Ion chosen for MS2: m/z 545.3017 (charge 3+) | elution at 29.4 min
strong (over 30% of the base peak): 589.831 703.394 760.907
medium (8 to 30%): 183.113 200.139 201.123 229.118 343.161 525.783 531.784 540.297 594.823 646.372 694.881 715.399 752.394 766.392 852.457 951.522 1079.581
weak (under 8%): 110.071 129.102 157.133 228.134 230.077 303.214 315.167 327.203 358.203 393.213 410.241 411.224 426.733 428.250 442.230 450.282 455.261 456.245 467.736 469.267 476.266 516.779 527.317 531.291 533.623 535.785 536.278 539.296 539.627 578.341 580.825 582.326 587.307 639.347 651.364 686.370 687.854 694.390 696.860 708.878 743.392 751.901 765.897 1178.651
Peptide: LDNIVQVHHQFRK
ID confidence: 0.99
Mods: none; Elemental formula: C73H116N24O19; Precursor error: -1.0 ppm; Intensity explained: 82%; Cleavages seen: 11 of 12; Order not shown by the fragments: R12-K13
Peaks accounted for: 110.071 [imm(H)], 129.102 [y_1-H2O], 200.139 [internal NI-CO], 201.123 [a_2], 228.134 [internal NI], 229.118 [b_2], 230.077 [internal DN], 303.214 [y_2], 315.167 [a_3], 327.203 [internal NIV], 343.161 [b_3], 358.203 [y_5²⁺], 426.733 [y_6²⁺], 428.250 [a_4], 442.230 [internal DNIV], 450.282 [y_3], 455.261 [internal NIVQ], 456.245 [b_4], 469.267 [y_11³⁺], 476.266 [y_7²⁺], 531.784 [y_8-NH3²⁺], 539.296 [precursor-H2O³⁺], 539.627 [precursor-NH3³⁺], 540.297 [y_8²⁺], 578.341 [y_4], 589.831 [y_9²⁺], 646.372 [y_10²⁺], 694.881 [y_11-NH3²⁺], 703.394 [y_11²⁺], 715.399 [y_5], 751.901 [y_12-H2O²⁺], 752.394 [y_12-NH3²⁺], 760.907 [y_12²⁺], 852.457 [y_6], 951.522 [y_7], 1079.581 [y_8], 1178.651 [y_9]

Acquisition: Species listed for the study: Yarrowia lipolytica and Rhodotorula toruloides. Experimental condition: strain: IFO0880; material: cells; method: label-free data-dependent acquisition, Orbitrap Fusion Lumos. Cleavage enzyme: trypsin. Fragmentation was carried out by HCD.